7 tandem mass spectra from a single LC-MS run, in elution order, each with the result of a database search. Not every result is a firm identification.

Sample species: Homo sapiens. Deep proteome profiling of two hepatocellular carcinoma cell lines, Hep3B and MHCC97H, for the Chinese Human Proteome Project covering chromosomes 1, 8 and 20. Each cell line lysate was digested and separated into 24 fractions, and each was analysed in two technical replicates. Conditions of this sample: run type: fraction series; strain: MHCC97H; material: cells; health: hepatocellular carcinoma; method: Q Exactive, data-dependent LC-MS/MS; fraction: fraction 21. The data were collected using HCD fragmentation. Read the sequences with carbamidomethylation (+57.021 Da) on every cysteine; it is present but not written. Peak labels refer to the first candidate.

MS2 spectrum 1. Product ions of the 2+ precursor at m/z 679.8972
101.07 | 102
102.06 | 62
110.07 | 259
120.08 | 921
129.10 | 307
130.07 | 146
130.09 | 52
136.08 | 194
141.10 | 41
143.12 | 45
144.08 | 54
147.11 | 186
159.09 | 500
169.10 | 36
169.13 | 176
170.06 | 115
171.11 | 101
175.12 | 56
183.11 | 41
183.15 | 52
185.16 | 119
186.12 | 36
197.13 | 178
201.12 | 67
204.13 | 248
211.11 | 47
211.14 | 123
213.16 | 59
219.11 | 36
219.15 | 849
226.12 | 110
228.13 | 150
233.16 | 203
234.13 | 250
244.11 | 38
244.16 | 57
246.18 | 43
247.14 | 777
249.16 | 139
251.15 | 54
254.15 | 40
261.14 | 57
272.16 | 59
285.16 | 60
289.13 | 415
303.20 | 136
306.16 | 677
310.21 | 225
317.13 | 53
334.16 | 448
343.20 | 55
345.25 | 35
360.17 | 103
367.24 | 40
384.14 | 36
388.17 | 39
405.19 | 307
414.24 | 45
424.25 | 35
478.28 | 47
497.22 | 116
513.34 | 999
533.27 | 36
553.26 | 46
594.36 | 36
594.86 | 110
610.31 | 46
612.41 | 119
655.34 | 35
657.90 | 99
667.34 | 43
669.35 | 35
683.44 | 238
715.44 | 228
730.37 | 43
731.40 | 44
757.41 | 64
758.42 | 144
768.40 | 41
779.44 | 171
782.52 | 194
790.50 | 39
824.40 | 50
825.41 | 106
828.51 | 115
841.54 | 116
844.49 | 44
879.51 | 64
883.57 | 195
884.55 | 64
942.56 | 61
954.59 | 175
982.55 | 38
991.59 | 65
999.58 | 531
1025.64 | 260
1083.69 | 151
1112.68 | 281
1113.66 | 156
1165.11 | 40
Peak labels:
* 147.11 = y(1)+
* 204.13 = y(2)+
* 303.20 = y(3)+
* 513.34 = y(5)+
* 612.41 = y(6)+
* 683.44 = y(7)+
* 782.52 = y(8)+
* 883.57 = y(9)+
* 954.59 = y(10)+
* 1025.64 = y(11)+
* 334.16 = b(2)+
* 405.19 = b(3)+
* 129.10 = y(1)-H2O+
* 130.09 = y(1)-NH3+
* 186.12 = y(2)-H2O+
* 306.16 = a(2)+
* 254.15 = internal ATV-H2O
* 272.16 = internal ATV
* 310.21 = internal VPL
* 343.20 = internal AATV
* 367.24 = internal VAVP
* 120.08 = imm. F
* 159.09 = imm. W
Ranked matches:
1) WFAATVAVPLVGK (high)
Calculated mass: 1357.7758 Da
Explained intensity: 42%
Bond coverage: 10 of 12
Order not shown by the fragments: W1-F2, P9-L10

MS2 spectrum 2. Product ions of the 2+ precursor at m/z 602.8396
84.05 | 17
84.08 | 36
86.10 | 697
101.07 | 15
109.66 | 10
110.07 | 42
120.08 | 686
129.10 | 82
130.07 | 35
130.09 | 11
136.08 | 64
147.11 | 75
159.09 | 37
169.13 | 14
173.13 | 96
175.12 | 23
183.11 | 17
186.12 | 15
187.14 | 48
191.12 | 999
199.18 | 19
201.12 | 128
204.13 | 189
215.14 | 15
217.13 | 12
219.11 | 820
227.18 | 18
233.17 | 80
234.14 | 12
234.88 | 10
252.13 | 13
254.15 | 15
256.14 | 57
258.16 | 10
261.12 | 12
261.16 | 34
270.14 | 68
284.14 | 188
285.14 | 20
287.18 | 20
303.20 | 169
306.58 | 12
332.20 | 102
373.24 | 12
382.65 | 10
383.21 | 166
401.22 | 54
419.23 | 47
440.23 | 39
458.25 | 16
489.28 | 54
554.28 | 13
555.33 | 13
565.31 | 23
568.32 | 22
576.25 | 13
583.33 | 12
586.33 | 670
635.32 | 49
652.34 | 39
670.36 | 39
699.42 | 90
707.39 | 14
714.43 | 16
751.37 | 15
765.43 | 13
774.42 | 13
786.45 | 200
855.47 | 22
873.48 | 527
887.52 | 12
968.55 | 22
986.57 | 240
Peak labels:
* 147.11 = y(1)+
* 204.13 = y(2)+
* 303.20 = y(3)+
* 489.28 = y(4)+
* 586.33 = y(5)+
* 699.42 = y(6)+
* 786.45 = y(7)+
* 873.48 = y(8)+
* 986.57 = y(9)+
* 219.11 = b(2)+
* 332.20 = b(3)+
* 419.23 = b(4)+
* 129.10 = y(1)-H2O+
* 130.09 = y(1)-NH3+
* 186.12 = y(2)-H2O+
* 855.47 = y(8)-H2O+
* 968.55 = y(9)-H2O+
* 401.22 = b(4)-H2O+
* 191.12 = a(2)+
* 173.13 = internal LS-CO
* 183.11 = internal LS-H2O
* 201.12 = internal LS
* 233.17 = internal FL-CO
* 256.14 = internal PW-CO
* 261.16 = internal FL
* 284.14 = internal PW
* 383.21 = internal PWV
* 440.23 = internal PWVG
* 84.08 = imm. K-NH3
* 86.10 = imm. L/I
* 120.08 = imm. F
* 159.09 = imm. W
Ranked matches:
1) AFLSSLPWVGK (high)
Calculated mass: 1203.6652 Da
Explained intensity: 88%
Bond coverage: 9 of 10
Order not shown by the fragments: A1-F2

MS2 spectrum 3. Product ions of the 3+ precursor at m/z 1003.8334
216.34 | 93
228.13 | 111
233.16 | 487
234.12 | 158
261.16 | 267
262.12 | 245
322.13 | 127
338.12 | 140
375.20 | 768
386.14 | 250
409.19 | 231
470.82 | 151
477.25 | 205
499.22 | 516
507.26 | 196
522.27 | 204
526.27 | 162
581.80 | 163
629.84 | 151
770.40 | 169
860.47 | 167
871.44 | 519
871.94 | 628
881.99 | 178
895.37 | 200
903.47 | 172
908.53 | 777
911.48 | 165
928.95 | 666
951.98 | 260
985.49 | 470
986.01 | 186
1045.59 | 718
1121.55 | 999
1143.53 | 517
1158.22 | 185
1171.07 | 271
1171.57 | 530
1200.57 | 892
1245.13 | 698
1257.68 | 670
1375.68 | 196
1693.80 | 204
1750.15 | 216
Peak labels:
* 908.53 = y(8)+
* 1045.59 = y(9)+
* 1257.68 = y(11)+
* 871.44 = y(15)++
* 928.95 = y(16)++
* 985.49 = y(17)++
* 1121.55 = y(20)++
* 261.16 = b(2)+
* 375.20 = b(3)+
* 522.27 = b(4)+
* 233.16 = a(2)+
* 228.13 = internal IN
* 234.12 = internal NF-CO
* 262.12 = internal NF
* 409.19 = internal NFF
* 871.94 = y(15)++ isotope
Ranked matches:
1) FINFFVGNTIN[Deamidated]SSYFPDHPLHSISVR (fairly high)
Calculated mass: 3008.4821 Da
Explained intensity: 52%
Bond coverage: 10 of 25
Order not shown by the fragments: F1-I2, F5-V6, G7-T9, S12-F15, P16-D17, P19-R26

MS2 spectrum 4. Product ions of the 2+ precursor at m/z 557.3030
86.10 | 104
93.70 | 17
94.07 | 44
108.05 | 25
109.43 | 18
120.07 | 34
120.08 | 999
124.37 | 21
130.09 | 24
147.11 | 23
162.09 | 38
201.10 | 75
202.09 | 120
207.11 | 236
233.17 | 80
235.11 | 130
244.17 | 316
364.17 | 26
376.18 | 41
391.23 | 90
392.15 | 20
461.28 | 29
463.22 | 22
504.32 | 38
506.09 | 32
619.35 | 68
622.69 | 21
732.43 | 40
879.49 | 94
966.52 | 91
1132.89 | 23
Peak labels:
* 147.11 = y(1)+
* 244.17 = y(2)+
* 391.23 = y(3)+
* 504.32 = y(4)+
* 619.35 = y(5)+
* 732.43 = y(6)+
* 879.49 = y(7)+
* 966.52 = y(8)+
* 235.11 = b(2)+
* 130.09 = y(1)-NH3+
* 364.17 = b(3)-H2O+
* 207.11 = a(2)+
* 376.18 = internal FLD
* 86.10 = imm. L/I
* 120.08 = imm. F
Ranked matches:
1) FSFLDIFPK (high)
Calculated mass: 1112.5906 Da
Explained intensity: 79%
Bond coverage: 8 of 8
Order not shown by the fragments: none

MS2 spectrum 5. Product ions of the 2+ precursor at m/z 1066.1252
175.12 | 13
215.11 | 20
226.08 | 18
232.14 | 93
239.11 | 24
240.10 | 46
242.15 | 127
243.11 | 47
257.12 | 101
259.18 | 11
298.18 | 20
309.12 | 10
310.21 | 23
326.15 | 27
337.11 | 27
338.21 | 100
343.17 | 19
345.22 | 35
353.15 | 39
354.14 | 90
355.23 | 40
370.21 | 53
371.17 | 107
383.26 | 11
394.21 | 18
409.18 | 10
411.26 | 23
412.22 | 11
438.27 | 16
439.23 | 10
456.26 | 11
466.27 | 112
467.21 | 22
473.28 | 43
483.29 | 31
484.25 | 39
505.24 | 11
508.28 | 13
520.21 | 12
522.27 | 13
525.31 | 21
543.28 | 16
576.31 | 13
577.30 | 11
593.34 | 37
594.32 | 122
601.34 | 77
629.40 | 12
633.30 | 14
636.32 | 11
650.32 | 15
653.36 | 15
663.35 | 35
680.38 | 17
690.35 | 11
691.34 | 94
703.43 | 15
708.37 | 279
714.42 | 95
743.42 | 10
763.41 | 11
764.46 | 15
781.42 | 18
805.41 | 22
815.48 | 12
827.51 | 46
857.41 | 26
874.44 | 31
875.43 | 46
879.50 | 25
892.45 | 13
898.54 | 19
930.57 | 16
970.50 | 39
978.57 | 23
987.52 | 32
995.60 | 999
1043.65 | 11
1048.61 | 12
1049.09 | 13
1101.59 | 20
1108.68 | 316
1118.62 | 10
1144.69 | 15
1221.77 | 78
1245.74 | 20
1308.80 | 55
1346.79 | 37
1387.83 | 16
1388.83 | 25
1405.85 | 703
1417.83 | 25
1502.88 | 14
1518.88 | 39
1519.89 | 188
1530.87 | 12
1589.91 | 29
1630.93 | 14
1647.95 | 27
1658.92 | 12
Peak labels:
* 175.12 = y(1)+
* 232.14 = y(2)+
* 345.22 = y(3)+
* 473.28 = y(4)+
* 601.34 = y(5)+
* 714.42 = y(6)+
* 827.51 = y(7)+
* 898.54 = y(8)+
* 995.60 = y(9)+
* 1108.68 = y(10)+
* 1221.77 = y(11)+
* 1308.80 = y(12)+
* 1405.85 = y(13)+
* 703.43 = y(13)++
* 1519.89 = y(14)+
* 1647.95 = y(15)+
* 242.15 = b(2)+
* 355.23 = b(3)+
* 483.29 = b(4)+
* 215.11 = y(2)-NH3+
* 456.26 = y(4)-NH3+
* 978.57 = y(9)-NH3+
* 1387.83 = y(13)-H2O+
* 1388.83 = y(13)-NH3+
* 1502.88 = y(14)-NH3+
* 1630.93 = y(15)-NH3+
* 815.48 = y(15)-H2O++
* 879.50 = y(16)-H2O++
* 338.21 = b(3)-NH3+
* 466.27 = b(4)-NH3+
* 593.34 = b(5)-H2O+
* 594.32 = b(5)-NH3+
* 708.37 = b(6)-NH3+
* 892.45 = b(8)-NH3+
* 1118.62 = b(10)-NH3+
* 243.11 = internal QN
* 257.12 = internal QQ
* 298.18 = internal PSL
* 370.21 = internal IQQ
* 371.17 = internal QQN
* 411.26 = internal PSLL
* 412.22 = internal NPSL
* 484.25 = internal IQQN
Ranked matches:
1) QIIQQNPSLLPALLQQIGR picked at isotope +1 (fairly high)
Calculated mass: 2129.2321 Da
Explained intensity: 77%
Bond coverage: 17 of 18
Order not shown by the fragments: Q1-I2

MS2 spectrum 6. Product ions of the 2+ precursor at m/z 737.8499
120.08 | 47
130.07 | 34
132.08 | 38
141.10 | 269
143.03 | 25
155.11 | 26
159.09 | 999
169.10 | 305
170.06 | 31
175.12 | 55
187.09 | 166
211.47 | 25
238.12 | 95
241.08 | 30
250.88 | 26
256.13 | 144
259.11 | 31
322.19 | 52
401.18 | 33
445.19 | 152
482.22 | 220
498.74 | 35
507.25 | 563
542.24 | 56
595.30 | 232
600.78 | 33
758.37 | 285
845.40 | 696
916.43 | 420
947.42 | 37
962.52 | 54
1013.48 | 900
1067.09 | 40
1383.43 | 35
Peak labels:
* 175.12 = y(1)+
* 322.19 = y(2)+
* 482.22 = y(3)+
* 595.30 = y(4)+
* 758.37 = y(5)+
* 845.40 = y(6)+
* 916.43 = y(7)+
* 1013.48 = y(8)+
* 507.25 = y(8)++
* 259.11 = b(2)-NH3+
* 445.19 = b(3)-NH3+
* 542.24 = b(4)-NH3+
* 141.10 = internal PA-CO
* 169.10 = internal PA
* 238.12 = internal PAS-H2O
* 256.13 = internal PAS
* 120.08 = imm. F
* 159.09 = imm. W
Ranked matches:
1) QFWPASYLCFR (high)
Calculated mass: 1473.6863 Da
Explained intensity: 89%
Bond coverage: 8 of 10
Order not shown by the fragments: Q1-W3

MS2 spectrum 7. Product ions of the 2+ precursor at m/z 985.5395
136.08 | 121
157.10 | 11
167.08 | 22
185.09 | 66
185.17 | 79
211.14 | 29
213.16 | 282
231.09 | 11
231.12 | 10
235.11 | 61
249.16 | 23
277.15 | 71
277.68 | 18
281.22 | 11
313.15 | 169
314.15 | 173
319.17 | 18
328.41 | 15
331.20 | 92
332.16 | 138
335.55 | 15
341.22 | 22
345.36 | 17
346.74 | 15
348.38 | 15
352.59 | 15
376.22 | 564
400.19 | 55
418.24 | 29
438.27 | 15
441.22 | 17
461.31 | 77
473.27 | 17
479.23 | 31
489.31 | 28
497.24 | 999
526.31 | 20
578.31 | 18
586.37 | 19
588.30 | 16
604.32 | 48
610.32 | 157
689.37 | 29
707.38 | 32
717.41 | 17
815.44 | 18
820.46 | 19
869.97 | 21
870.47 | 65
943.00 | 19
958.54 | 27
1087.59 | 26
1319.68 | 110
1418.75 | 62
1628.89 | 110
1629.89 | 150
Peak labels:
* 319.17 = y(3)+
* 418.24 = y(4)+
* 604.32 = y(5)+
* 717.41 = y(6)+
* 958.54 = y(8)+
* 1087.59 = y(9)+
* 1319.68 = y(11)+
* 1418.75 = y(12)+
* 1628.89 = y(14)+
* 213.16 = b(2)+
* 341.22 = b(3)+
* 438.27 = b(4)+
* 869.97 = y(15)-H2O++
* 870.47 = y(15)-NH3++
* 185.17 = a(2)+
* 1629.89 = y(14)+ isotope
Ranked matches:
1) LVQPLVTMEQLLWVSGR picked at isotope +1 (medium)
2) LVQ[Deamidated]PLVTMEQLLWVSGR (very low)